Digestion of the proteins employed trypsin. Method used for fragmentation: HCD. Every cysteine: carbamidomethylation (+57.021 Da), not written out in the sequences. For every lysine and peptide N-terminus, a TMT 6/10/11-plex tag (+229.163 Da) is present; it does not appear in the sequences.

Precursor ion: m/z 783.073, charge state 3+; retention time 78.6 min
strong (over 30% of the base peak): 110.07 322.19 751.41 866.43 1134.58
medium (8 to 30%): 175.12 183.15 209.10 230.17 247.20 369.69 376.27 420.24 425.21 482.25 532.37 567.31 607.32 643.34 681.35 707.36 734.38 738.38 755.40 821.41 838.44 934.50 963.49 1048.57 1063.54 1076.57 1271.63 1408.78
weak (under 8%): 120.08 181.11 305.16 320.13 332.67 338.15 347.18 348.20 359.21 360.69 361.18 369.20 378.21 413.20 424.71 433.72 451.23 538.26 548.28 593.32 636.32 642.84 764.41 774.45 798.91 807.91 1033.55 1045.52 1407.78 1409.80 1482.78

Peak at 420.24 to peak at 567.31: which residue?
The gap equals 147.07 and corresponds to phenylalanine (F), which has a residue mass of 147.07.

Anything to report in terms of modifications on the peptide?
Yes, it bears oxidation to kynurenine on W1.

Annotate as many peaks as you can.
  110.07 immonium H
  120.08 immonium F
  175.12 y(1)
  181.11 int HA-CO
  209.10 int HA
  230.17 whole tag
  305.16 y(2)-NH3
  320.13 int HAE-H2O
  322.19 y(2)
  338.15 int HAE
  348.20 int PIH
  413.20 int PVTD
  420.24 b(1)
  451.23 int IHAE
  538.26 y(4)
  548.28 int PIHAE
  567.31 b(2)
  607.32 b(8) 2+
  636.32 y(11) 2+
  642.84 b(9) 2+
  643.34 b(9) 2+ isotope
  681.35 b(3)
  707.36 b(10) 2+
  734.38 y(6)
  738.38 b(4)
  821.41 y(7)
  838.44 a(5)
  866.43 b(5)
  934.50 y(8)
  963.49 b(6)
  1045.52 y(9)-H2O
  1048.57 a(7)
  1063.54 y(9)
  1076.57 b(7)
  1134.58 y(10)
  1271.63 y(11)

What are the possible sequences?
{"W[Trp->Kynurenin]FNGQPIHAELSPVTDFR": "90%"}

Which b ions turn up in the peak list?
b1, b2, b3, b4, b5, b6, b7, b8, b9 and b10.